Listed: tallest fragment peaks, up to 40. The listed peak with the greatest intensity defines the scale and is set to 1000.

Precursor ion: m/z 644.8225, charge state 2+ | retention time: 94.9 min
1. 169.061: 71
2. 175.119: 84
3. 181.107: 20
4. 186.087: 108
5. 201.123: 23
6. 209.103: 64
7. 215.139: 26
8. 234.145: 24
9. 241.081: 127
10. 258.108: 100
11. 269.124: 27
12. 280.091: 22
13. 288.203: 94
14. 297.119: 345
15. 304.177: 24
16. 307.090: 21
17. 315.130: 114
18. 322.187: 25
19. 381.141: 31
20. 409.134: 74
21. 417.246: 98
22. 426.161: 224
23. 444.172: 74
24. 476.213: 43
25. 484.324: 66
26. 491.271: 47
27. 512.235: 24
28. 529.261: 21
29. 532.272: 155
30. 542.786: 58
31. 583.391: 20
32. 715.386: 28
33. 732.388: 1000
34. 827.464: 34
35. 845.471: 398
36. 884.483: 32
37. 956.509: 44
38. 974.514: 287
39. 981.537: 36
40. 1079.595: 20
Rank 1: EGQEISIDELR
Assignment confidence: secure
Not ruled out: none in contention
Calculated monoisotopic mass: 1287.6307 Da | Matched intensity: 80% | Cleavages seen: 7 of 10 | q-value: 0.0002 | Source protein: Elongation factor G (fusA, O66428) | Position in protein: 236-246 | Specificity: one end was not made by the enzyme | Order taken from the database: E1-Q3, S6-I7
Annotation: 169.061 (b2-H2O+), 175.119 (y1+), 186.087 (internal-GQ), 201.123 (internal-IS), 258.108 (internal-QE), 288.203 (y2+), 297.119 (b3-H2O+), 315.130 (b3+), 417.246 (y3+), 426.161 (b4-H2O+), 444.172 (b4+), 532.272 (y4+), 542.786 (y9-H2O++), 732.388 (y6+), 827.464 (y7-H2O+), 845.471 (y7+), 956.509 (y8-H2O+), 974.514 (y8+)

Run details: Organism: Aquifex aeolicus. Conditions of this sample: strain: VF5; material: cells; medium: SME mineral medium with thiosulfate under H2/CO2; time: late exponential phase; extract: total protein extract (5% SDS), S-Trap digestion. Proteins were proteolysed with trypsin. Instrument: Q Exactive, HCD.